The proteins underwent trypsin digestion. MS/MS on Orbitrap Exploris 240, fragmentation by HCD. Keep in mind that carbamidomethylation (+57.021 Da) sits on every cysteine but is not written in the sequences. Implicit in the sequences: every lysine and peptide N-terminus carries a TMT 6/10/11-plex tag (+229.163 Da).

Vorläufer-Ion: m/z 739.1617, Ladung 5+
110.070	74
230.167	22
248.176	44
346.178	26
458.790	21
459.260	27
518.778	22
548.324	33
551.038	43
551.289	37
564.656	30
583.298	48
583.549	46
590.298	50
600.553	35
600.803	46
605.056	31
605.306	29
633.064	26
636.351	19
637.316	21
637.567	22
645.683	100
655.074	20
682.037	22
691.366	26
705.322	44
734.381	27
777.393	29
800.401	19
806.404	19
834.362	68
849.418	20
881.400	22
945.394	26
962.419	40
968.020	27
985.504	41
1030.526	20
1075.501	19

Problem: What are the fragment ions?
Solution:
  346.178 y3
  459.260 y4
  590.298 y5
  705.322 y6
  834.362 y7
  962.419 y8
  1075.501 y9
  458.790 b4++
  564.656 b9+++
  968.020 b11++
  645.683 b11+++
  691.366 b12+++
  734.381 b13+++
  777.393 b14+++
  806.404 b15+++
  849.418 b16+++
  945.394 y8-NH3
  110.070 H immonium
  230.167 whole tag

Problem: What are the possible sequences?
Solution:
1) KLTDTSKDDENHEESEALQEDMLGNR - 99%

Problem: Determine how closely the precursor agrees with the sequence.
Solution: The theoretical value, m/z 739.1723, yields a relative error of -14.3 ppm.

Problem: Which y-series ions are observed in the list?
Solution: y3, y4, y5, y6, y7, y8 and y9.

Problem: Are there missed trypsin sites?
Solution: 2 in total, after K1 and K7.